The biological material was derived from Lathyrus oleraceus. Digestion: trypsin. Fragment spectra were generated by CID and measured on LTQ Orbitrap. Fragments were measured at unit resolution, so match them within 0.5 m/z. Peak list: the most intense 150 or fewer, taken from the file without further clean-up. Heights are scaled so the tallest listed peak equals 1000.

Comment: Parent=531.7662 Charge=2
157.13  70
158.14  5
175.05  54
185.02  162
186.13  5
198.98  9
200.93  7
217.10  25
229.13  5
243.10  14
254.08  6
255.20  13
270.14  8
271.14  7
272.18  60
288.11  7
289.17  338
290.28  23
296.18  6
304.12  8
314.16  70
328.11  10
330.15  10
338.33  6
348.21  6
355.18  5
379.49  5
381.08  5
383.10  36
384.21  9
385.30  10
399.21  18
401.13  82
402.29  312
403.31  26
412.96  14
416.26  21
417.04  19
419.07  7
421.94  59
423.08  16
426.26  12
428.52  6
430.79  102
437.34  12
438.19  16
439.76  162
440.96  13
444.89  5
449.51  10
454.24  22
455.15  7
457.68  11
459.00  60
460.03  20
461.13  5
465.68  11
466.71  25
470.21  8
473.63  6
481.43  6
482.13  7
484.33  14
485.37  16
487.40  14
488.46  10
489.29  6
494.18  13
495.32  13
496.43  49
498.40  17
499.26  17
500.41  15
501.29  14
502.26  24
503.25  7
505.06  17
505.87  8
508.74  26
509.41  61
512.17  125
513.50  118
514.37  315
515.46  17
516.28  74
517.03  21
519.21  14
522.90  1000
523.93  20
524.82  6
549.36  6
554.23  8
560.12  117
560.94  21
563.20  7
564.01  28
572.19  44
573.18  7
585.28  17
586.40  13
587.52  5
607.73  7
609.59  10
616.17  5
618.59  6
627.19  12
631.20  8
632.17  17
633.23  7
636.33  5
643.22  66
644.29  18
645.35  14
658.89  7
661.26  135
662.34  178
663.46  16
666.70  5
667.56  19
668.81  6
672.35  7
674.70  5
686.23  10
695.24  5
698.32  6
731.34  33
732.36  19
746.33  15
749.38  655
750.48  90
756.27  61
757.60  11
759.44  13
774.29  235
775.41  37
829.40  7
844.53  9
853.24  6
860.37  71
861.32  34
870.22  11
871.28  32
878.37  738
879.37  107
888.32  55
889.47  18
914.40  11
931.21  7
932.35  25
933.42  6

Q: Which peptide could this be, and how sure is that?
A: ALESEMLNR (confident)

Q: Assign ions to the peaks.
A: 175.05: y1+ | 185.02: b2+ | 272.18: y2-NH3+ | 289.17: y2+ | 314.16: b3+ | 383.10: b4-H2O+ | 401.13: b4+ | 402.29: y3+ | 403.31: y3+ isotope | 430.79: y7-H2O++ | 439.76: y7++ | 496.43: y8++ | 502.26: a5+ | 512.17: b5-H2O+ | 516.28: y4-NH3+ | 522.90: precursor-H2O++ | 643.22: b6-H2O+ | 661.26: b6+ | 662.34: y5+ | 663.46: y5+ isotope | 731.34: y6-H2O+ | 732.36: y6-H2O+ isotope | 749.38: y6+ | 750.48: y6+ isotope | 756.27: b7-H2O+ | 774.29: b7+ | 775.41: b7+ isotope | 871.28: b8-NH3+ | 878.37: y7+ | 879.37: y7+ isotope | 888.32: b8+ | 889.47: b8+ isotope

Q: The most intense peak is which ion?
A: That peak, m/z 522.90, is precursor-H2O++: the whole peptide after loss of water.